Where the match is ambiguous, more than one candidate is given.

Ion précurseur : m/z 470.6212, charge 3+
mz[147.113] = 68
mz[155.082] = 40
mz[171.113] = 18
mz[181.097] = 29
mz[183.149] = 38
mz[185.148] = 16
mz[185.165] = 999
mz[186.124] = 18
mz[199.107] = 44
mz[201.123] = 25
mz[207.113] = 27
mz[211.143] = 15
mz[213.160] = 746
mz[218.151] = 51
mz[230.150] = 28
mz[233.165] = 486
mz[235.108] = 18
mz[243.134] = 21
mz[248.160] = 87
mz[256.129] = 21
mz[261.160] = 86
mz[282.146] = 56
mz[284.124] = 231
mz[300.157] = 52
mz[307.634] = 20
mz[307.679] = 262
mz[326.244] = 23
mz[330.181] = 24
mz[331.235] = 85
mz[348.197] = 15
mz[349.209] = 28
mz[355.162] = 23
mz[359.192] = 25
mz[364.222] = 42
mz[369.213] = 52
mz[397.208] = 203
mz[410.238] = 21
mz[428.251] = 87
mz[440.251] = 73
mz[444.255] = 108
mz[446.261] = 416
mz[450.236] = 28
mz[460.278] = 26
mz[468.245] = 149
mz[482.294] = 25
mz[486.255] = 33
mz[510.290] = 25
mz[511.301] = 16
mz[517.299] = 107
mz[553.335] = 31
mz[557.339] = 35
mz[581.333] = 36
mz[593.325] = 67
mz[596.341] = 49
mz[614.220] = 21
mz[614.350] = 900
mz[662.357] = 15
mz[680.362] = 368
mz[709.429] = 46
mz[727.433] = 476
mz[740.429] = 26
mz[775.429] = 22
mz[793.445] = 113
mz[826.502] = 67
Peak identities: [(444.255, "y4"), (557.339, "y5 +L"), (740.429, "b7"), (330.181, "y3-17"), (510.290, "b5-17"), (201.123, "a2")]
Top hit: LDIGKNVILPTAR
Confidence: 0.90
Mods: none | Precursor mass error: +1.1 ppm | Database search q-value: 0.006 | Order not shown by the fragments: L1-V7, P10-R13
Likely also present: LVLPGELAK/2 at m/z 470.30, with y1 147.113, b2 213.160, y2 218.151, b3 326.244, y3 331.235, y4 460.278, y5 517.299, y6 614.350, y7 727.433, y8 826.502

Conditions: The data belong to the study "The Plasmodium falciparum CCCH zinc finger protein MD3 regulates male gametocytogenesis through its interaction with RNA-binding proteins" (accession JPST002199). Protease: trypsin. Acquired with HCD fragmentation.